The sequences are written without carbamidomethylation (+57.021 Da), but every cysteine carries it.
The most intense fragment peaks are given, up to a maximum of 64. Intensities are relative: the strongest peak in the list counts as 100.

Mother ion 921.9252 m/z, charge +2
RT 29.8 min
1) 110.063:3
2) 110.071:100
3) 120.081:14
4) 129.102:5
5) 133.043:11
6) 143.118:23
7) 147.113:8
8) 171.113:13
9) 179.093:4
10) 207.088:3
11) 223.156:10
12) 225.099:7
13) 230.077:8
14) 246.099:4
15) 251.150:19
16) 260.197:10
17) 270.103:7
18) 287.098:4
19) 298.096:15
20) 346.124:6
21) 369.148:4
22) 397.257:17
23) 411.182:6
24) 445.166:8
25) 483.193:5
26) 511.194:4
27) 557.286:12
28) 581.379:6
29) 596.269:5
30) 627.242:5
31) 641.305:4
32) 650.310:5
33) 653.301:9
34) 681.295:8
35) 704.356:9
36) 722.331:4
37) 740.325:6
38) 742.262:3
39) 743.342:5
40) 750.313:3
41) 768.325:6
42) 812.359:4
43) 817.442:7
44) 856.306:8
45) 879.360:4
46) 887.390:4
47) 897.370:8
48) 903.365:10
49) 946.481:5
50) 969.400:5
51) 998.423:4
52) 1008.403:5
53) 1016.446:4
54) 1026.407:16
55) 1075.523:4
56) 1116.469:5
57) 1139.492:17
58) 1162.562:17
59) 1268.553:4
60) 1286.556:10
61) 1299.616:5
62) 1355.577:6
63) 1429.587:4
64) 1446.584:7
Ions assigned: 147.11 -> y1, 260.20 -> y2, 397.26 -> y3, 557.29 -> y4, 704.36 -> y5, 817.44 -> y6, 946.48 -> y7, 1075.52 -> y8, 1162.56 -> y9, 1299.62 -> y10, 650.31 -> y10++, 722.33 -> y12++, 171.11 -> b2, 681.30 -> b7, 768.33 -> b8, 897.37 -> b9, 1026.41 -> b10, 1139.49 -> b11, 1286.56 -> b12, 1446.58 -> b13, 129.10 -> y1-H2O, 641.31 -> y10-H2O++, 750.31 -> b8-H2O, 879.36 -> b9-H2O, 1008.40 -> b10-H2O, 1268.55 -> b12-H2O, 143.12 -> a2, 653.30 -> a7, 998.42 -> a10, 207.09 -> internal SH-H2O, 223.16 -> internal HL-CO, 225.10 -> internal SH, 230.08 -> internal ND, 251.15 -> internal HL, 270.10 -> internal CH-CO, 287.10 -> internal NDG, 298.10 -> internal CH, 346.12 -> internal SEE, 411.18 -> internal CHL, 445.17 -> internal FCH, 110.07 -> immonium H, 120.08 -> immonium F, 133.04 -> immonium C(cam)
Sequences that fit:
1. AVNDGSHSEELFCHLK, probability 0.99
Modifications: only the fixed ones
Molecular formula: C78H119N23O27S
Error: -0.4 ppm
Matched intensity: 82%
Residues whose order the peaks leave open: A1-V2, N3-D4, G5-S6

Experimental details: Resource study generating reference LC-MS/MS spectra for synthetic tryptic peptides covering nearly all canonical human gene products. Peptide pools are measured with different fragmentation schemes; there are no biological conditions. The sample: run type: standard. Peptide fragmentation: HCD. These are synthetic peptides, not a digest.